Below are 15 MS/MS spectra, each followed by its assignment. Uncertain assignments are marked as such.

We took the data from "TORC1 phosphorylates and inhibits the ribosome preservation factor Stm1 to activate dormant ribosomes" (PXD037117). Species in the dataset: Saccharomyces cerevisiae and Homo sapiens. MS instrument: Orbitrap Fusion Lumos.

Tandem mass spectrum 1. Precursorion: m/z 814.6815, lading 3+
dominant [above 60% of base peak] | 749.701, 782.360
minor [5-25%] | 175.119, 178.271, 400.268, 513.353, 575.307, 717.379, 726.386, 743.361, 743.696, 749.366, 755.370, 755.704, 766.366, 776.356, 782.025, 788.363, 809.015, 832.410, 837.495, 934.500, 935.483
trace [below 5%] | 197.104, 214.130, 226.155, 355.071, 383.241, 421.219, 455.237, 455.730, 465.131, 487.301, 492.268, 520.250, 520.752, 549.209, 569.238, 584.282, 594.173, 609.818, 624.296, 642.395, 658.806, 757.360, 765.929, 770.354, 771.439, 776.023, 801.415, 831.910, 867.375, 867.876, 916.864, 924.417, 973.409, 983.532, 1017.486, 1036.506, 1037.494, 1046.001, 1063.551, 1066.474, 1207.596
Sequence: GRTAS[Phospho]ETRS[Phospho]EGSEYEEIPKR
Confidence: about even
Lower-ranked matches: GRT[Phospho]ASETRS[Phospho]EGSEYEEIPKR - about even; GRTAS[Phospho]ET[Phospho]RSEGSEYEEIPKR - less likely; GRT[Phospho]ASET[Phospho]RSEGSEYEEIPKR - less likely
The peaks do not settle the modification site.
Precursor neutral mass: 2441.023 Da
Assigned peaks, assuming the first: 175.119 -> y1 | 197.104 -> b2-NH3 | 214.130 -> b2 | 383.241 -> y3-NH3 | 400.268 -> y3 | 421.219 -> b8-H3PO4++ | 455.237 -> b5-H3PO4 | 513.353 -> y4 | 569.238 -> b10-H3PO4++ | 584.282 -> b6-H3PO4 | 642.395 -> y5 | 771.439 -> y6 | 782.025 -> precursor-H3PO4+++ | 809.015 -> precursor-NH3+++ | 831.910 -> y14-H3PO4++ | 832.410 -> y14-H3PO4++ 13C | 934.500 -> y7 | 1063.551 -> y8 | 1207.596 -> y10

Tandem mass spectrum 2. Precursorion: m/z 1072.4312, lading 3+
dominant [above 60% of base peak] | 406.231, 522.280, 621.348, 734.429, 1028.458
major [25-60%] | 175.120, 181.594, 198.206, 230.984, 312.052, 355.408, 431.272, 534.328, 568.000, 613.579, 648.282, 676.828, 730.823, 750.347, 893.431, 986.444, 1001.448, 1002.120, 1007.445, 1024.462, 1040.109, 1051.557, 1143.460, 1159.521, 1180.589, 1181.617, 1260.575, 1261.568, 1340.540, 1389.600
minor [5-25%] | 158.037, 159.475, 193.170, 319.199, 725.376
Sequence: unidentified
Precursor neutral mass: 3214.272 Da

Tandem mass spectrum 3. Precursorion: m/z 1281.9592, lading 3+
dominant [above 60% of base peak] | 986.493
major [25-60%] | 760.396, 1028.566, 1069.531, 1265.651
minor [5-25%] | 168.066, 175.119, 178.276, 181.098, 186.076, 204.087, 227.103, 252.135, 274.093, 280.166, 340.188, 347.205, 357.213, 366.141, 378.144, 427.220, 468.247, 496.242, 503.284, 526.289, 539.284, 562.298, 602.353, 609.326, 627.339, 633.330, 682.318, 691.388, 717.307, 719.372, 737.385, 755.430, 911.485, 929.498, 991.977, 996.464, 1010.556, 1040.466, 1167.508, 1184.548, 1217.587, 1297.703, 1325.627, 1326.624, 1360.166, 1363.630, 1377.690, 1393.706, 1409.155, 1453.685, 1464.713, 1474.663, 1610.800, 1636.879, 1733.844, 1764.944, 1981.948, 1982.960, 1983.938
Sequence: unassigned
Precursor neutral mass: 3842.856 Da

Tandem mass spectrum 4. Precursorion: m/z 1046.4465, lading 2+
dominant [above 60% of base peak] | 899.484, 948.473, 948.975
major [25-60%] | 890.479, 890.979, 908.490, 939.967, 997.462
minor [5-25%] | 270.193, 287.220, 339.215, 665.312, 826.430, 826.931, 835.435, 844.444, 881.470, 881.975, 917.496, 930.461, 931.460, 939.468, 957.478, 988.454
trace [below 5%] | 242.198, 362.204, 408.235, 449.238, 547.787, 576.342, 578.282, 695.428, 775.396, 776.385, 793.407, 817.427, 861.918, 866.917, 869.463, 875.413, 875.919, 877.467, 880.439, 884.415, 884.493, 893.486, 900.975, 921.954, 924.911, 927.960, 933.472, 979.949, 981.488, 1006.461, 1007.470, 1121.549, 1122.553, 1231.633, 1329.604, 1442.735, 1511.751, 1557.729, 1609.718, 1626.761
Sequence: no reliable match
Precursor neutral mass: 2090.878 Da

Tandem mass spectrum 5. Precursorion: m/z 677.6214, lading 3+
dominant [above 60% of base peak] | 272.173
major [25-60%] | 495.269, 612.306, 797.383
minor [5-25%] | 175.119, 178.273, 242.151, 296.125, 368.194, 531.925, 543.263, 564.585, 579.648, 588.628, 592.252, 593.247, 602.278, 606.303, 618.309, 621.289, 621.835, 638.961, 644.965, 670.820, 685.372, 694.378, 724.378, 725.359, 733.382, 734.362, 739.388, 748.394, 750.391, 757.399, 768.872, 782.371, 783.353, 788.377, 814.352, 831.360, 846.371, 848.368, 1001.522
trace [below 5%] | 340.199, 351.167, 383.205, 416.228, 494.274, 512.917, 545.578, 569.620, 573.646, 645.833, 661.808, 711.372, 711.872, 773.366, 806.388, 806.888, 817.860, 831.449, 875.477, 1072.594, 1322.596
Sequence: AGLGS[Phospho]PERPPKTS[Phospho]PGS[Phospho]PR
Confidence: highly likely
Lower-ranked matches: AGLGS[Phospho]PERPPKT[Phospho]SPGS[Phospho]PR - less likely
The peaks do not settle the modification site.
Calculated mass: 2029.8425 Da; Mass error: -0.1 ppm; Bond coverage: 6 of 17; Precursor neutral mass: 2029.842 Da
Assigned peaks, assuming the first: 175.119 -> y1 | 242.151 -> b3 | 272.173 -> y2 | 368.194 -> b5-H3PO4 | 383.205 -> internal PER | 495.269 -> y5-H3PO4 | 543.263 -> y10-H3PO4++ | 592.252 -> y10++ | 593.247 -> y5 | 644.965 -> precursor-H3PO4+++ | 670.820 -> b13-H3PO4++ | 734.362 -> y13-H3PO4++ | 750.391 -> b8-H3PO4 | 783.353 -> y13++ | 817.860 -> y14-H3PO4++ | 846.371 -> y15-H3PO4++ | 848.368 -> b8 | 1072.594 -> b11-H3PO4

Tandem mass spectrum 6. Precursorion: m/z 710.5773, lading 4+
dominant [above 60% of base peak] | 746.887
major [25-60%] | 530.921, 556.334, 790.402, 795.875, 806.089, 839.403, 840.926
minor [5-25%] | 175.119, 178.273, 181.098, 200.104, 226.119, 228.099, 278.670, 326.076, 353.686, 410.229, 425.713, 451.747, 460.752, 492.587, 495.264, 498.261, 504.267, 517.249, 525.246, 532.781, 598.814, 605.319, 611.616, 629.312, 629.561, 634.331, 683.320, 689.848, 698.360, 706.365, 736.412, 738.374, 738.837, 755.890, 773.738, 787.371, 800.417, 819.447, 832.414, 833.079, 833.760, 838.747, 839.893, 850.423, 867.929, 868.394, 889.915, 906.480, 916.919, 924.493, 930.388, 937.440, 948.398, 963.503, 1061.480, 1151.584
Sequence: unknown
Precursor neutral mass: 2838.280 Da

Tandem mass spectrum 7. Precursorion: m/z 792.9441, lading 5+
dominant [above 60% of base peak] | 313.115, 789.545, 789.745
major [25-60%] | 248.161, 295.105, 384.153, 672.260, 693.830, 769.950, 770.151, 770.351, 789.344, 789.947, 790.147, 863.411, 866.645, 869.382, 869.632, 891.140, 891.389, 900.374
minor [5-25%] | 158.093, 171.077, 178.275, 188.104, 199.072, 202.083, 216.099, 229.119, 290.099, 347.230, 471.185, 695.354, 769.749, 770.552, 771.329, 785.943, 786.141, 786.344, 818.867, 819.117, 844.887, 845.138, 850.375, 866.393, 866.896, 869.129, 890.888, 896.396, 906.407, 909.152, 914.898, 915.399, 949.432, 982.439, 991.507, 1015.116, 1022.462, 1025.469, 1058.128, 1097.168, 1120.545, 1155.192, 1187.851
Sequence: no reliable match
Precursor neutral mass: 3959.684 Da

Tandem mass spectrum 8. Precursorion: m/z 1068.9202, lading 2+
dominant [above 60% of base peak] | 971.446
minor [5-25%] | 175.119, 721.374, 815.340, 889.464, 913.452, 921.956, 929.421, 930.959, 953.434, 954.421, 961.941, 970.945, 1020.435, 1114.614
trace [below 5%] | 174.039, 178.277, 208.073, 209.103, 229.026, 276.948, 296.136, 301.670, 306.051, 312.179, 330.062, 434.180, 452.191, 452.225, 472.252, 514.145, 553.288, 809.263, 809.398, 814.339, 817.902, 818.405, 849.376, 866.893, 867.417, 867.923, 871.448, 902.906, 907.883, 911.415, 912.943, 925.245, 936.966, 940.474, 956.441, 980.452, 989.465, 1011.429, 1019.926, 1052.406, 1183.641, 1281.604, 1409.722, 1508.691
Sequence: HASS[Phospho]S[Phospho]PES[Phospho]PKPAPAPGSHR
Confidence: highly likely
Lower-ranked matches: HAS[Phospho]SS[Phospho]PES[Phospho]PKPAPAPGSHR - less likely; HAS[Phospho]S[Phospho]SPES[Phospho]PKPAPAPGSHR - less likely
The peaks do not settle the modification site.
Calculated mass: 2135.8228 Da; Mass error: +1.4 ppm; Bond coverage: 9 of 18; Precursor neutral mass: 2135.826 Da
Assigned peaks, assuming the first: 175.119 -> y1 | 209.103 -> b2 | 296.136 -> b3 | 312.179 -> y2 | 553.288 -> y5 | 721.374 -> y7 | 871.448 -> y9-H2O | 889.464 -> y9 | 925.245 -> b8-H3PO4 | 1019.926 -> precursor-H3PO4++ | 1020.435 -> precursor-H3PO4++ 13C | 1114.614 -> y11 | 1183.641 -> y12-H3PO4 | 1281.604 -> y12 | 1409.722 -> y14-H3PO4

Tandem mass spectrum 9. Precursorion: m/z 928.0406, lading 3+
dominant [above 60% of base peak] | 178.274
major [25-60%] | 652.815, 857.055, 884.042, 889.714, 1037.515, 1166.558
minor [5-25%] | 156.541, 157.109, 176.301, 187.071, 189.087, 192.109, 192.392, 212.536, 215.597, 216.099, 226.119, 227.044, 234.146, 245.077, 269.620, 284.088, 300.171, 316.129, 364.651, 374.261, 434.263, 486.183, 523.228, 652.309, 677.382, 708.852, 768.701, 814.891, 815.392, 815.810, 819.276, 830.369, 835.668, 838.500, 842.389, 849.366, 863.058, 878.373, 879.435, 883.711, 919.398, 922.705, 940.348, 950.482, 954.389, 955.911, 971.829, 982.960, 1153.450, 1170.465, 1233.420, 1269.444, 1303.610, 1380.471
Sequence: unidentified
Precursor neutral mass: 2781.100 Da

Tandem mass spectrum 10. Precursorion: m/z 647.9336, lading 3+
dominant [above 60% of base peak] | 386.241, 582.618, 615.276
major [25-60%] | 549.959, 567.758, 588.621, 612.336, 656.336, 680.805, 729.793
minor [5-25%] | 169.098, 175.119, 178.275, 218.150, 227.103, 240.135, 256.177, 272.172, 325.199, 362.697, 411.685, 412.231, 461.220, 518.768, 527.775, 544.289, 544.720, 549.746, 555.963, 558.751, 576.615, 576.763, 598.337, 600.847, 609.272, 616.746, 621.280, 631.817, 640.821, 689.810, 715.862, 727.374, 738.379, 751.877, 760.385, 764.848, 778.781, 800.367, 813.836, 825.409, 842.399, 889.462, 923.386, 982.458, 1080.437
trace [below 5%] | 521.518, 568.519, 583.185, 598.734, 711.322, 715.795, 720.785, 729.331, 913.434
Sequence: RVS[Phospho]SSRS[Phospho]VSGS[Phospho]PEPAAK
Confidence: less likely
Lower-ranked matches: RVS[Phospho]SS[Phospho]RSVSGS[Phospho]PEPAAK - less likely; RVS[Phospho]SSRS[Phospho]VS[Phospho]GSPEPAAK - less likely; RVS[Phospho]S[Phospho]SRSVSGS[Phospho]PEPAAK - less likely
The peaks do not settle the modification site.
Precursor neutral mass: 1940.779 Da
Assigned peaks, assuming the first: 169.098 -> internal PA | 218.150 -> y2 | 227.103 -> internal PE | 240.135 -> internal PAA | 256.177 -> b2 | 325.199 -> b3-H3PO4 | 386.241 -> y4 | 411.685 -> b7-H3PO4++ | 412.231 -> b4-H3PO4 | 461.220 -> b8-H3PO4++ | 544.720 -> b9-H2O++ | 612.336 -> y6 | 615.276 -> precursor-H3PO4+++ | 616.746 -> b11-H3PO4++ | 711.322 -> y14-H3PO4++ | 729.793 -> b13-H3PO4++ | 738.379 -> y8-H3PO4 | 778.781 -> b13++ | 813.836 -> b15-H3PO4++ | 825.409 -> y9-H3PO4 | 923.386 -> y9

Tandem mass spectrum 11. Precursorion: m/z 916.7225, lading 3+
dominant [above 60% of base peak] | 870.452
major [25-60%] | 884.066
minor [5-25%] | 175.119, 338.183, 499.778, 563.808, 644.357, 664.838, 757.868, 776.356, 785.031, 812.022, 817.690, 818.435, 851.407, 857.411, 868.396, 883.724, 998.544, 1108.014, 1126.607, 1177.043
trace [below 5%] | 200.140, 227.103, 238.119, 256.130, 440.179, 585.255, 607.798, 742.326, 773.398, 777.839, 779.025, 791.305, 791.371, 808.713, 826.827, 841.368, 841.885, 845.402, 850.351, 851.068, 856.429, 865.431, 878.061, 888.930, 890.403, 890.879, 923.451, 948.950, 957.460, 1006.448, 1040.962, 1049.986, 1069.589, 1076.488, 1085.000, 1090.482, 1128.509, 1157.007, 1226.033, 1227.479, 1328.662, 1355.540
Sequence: no confident match
Precursor neutral mass: 2747.146 Da

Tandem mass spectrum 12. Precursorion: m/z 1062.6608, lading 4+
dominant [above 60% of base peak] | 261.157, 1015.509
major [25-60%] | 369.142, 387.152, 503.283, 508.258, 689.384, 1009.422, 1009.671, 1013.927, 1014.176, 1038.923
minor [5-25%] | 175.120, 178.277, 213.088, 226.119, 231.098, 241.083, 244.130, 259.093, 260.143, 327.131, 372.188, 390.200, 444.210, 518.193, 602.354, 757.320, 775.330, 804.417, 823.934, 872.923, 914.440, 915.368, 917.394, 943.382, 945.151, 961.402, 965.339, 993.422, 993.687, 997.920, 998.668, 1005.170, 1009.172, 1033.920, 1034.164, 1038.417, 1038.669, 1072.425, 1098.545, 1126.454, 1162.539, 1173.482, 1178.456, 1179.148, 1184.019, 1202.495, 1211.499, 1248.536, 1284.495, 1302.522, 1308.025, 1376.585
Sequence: no peptide assigned
Precursor neutral mass: 4246.614 Da

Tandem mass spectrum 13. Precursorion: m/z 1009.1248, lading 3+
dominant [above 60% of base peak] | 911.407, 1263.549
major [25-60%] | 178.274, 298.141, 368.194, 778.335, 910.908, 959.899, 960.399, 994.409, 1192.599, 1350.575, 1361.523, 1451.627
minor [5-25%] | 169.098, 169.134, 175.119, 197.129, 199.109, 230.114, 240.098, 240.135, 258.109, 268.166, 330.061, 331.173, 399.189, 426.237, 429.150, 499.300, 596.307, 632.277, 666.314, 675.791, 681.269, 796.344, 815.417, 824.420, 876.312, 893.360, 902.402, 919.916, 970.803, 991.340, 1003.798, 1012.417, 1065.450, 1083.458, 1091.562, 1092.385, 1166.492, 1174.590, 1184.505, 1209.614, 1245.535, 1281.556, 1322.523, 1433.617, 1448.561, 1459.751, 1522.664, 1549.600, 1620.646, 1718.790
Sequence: none found
Precursor neutral mass: 3024.353 Da

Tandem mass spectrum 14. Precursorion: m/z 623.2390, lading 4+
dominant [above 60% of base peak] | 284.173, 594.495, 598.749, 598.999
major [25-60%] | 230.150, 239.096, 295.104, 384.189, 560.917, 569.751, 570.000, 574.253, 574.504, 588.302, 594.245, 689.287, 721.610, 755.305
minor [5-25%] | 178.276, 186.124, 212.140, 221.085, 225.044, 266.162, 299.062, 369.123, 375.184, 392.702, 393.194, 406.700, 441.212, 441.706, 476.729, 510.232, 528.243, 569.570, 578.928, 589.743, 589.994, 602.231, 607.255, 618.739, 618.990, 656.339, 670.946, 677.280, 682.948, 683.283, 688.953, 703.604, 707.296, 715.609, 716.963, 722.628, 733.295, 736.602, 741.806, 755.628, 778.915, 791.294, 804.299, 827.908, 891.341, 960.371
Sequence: TKKDDSHS[Phospho]AEDS[Phospho]EDEKEDHK
Confidence: more likely than not
Lower-ranked matches: TKKDDS[Phospho]HSAEDS[Phospho]EDEKEDHK - less likely
The peaks do not settle the modification site.
Precursor neutral mass: 2488.927 Da
Assigned peaks, assuming the first: 212.140 -> b2-H2O | 230.150 -> b2 | 266.162 -> y2-H2O | 284.173 -> y2 | 384.189 -> y6-H2O++ | 393.194 -> y6++ | 406.700 -> b7++ | 441.212 -> b8-H3PO4++ | 441.706 -> y7-H2O++ | 476.729 -> b9-H3PO4++ | 510.232 -> y4-H2O | 528.243 -> y4 | 588.302 -> b5 | 607.255 -> y10-H3PO4++ | 618.739 -> precursor-H2O++++ | 618.990 -> precursor-NH3++++ | 656.339 -> y5 | 707.296 -> y12-H3PO4++ | 804.299 -> b14-H3PO4++

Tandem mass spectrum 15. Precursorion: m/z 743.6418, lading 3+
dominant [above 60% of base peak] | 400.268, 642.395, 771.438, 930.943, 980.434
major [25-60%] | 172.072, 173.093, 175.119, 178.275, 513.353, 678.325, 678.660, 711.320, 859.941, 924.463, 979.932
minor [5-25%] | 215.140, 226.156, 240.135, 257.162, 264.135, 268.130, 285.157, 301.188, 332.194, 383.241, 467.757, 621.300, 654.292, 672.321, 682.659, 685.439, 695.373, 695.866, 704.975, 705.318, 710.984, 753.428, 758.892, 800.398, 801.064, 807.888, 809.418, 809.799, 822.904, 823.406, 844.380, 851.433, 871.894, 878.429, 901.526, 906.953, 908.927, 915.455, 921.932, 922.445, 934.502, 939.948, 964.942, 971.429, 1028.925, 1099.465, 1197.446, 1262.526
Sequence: TASETRS[Phospho]EGS[Phospho]EYEEIPKR
Confidence: about even
Lower-ranked matches: TASET[Phospho]RSEGS[Phospho]EYEEIPKR - less likely; TAS[Phospho]ETRSEGS[Phospho]EYEEIPKR - less likely; TASET[Phospho]RS[Phospho]EGSEYEEIPKR - less likely
The peaks do not settle the modification site.
Precursor neutral mass: 2227.904 Da
Assigned peaks, assuming the first: 173.093 -> b2 | 175.119 -> y1 | 383.241 -> y3-NH3 | 400.268 -> y3 | 467.757 -> y7++ | 513.353 -> y4 | 642.395 -> y5 | 710.984 -> precursor-H3PO4+++ | 711.320 -> precursor-H3PO4+++ 13C | 753.428 -> y6-H2O | 771.438 -> y6 | 809.799 -> b14-H3PO4++ | 844.380 -> b8-H3PO4 | 871.894 -> y14-H3PO4++ | 934.502 -> y7 | 979.932 -> y16-H3PO4++ | 980.434 -> y16-H3PO4++ 13C | 1028.925 -> y16++ | 1197.446 -> b11-H3PO4